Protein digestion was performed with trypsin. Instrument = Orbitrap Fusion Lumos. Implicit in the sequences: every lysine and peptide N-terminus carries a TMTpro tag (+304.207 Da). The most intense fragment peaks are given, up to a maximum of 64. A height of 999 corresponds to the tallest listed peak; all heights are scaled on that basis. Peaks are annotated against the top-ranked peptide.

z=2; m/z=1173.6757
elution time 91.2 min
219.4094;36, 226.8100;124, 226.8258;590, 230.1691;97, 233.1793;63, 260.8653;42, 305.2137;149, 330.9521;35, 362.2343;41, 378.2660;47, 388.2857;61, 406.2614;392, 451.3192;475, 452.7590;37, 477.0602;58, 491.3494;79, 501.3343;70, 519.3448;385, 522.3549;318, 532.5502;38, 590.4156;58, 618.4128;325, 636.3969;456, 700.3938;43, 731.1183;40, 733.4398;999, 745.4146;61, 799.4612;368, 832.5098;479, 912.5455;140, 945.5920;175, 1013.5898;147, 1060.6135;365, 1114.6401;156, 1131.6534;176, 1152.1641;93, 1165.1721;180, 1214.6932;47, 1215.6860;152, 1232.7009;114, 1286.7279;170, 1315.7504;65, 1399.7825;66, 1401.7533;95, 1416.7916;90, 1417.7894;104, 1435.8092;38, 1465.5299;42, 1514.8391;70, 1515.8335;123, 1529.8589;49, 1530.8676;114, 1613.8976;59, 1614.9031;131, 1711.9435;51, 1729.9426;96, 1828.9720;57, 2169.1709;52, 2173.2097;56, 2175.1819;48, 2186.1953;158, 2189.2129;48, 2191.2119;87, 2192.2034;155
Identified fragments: cleaved tag 305.21, a1 378.27, b1 406.26, y1 451.32, a2 491.35, b2-18 501.33, b2 519.34, y2 522.35, a3 590.42, b3 618.41, y3 636.40, b4 733.44, y4 799.46, b5 832.51, y5 912.55, b6 945.59, y6 1013.59, b7 1060.61, y7 1114.64, b8 1131.65, b9-18 1214.69, y8 1215.69, b9 1232.70, y9 1286.73, b10-18 1315.75, y10 1401.75, b11-18 1416.79, b11-18 isotope 1417.79, y11 1514.84, y11 isotope 1515.83, b12-18 1529.86, y12 1613.90
Peptide: TIVDVLDATTTLYNAK
ID confidence: very high
Other contenders: none in contention
Precursor mass error: +1.2 ppm | Cleavages seen: 15 of 15